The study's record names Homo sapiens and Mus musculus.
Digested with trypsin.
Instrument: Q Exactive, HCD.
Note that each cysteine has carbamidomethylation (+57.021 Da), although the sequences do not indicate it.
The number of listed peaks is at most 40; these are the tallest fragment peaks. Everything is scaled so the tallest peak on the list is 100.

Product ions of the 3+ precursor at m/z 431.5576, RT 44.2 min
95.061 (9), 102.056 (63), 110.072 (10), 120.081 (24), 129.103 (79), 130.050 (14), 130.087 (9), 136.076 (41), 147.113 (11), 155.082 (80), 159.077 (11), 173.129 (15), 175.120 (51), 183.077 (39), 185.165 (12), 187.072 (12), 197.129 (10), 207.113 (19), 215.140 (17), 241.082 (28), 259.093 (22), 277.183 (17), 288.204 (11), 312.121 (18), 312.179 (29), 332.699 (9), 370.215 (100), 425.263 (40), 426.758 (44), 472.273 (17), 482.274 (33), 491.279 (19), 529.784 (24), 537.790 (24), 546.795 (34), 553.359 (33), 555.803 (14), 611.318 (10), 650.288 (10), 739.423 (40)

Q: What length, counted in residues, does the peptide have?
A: Residue count: 11.

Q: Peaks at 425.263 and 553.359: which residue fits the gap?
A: The separation is 128.096, consistent with lysine (K) at residue mass 128.095.

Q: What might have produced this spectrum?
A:
1. [-17.0265]-QAEEIGEKLHR (prob. 99%)

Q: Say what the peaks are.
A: 102.056 is immonium E | 110.072 is immonium H | 155.082 is a2+ | 159.077 is GE-CO internal | 175.120 is y1+ | 183.077 is b2+ | 187.072 is GE internal | 241.082 is EE-H2O internal | 259.093 is EE internal | 277.183 is y4++ | 312.121 is b3+ | 312.179 is y2+ | 332.699 is y5-H2O++ | 370.215 is y6++ | 425.263 is y3+ | 426.758 is y7++ | 482.274 is y8-H2O++ | 491.279 is y8++ | 546.795 is y9-H2O++ | 553.359 is y4+ | 555.803 is y9++ | 739.423 is y6+

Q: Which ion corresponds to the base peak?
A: You are looking at y6++ at m/z 370.215, which corresponds to the last 6 residues (GEKLHR), charge 2+.

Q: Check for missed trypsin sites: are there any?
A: Yes, 1; the enzyme did not cut after K8.

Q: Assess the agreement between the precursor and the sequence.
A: The m/z should be 431.5580 in theory, so the error is -0.8 ppm.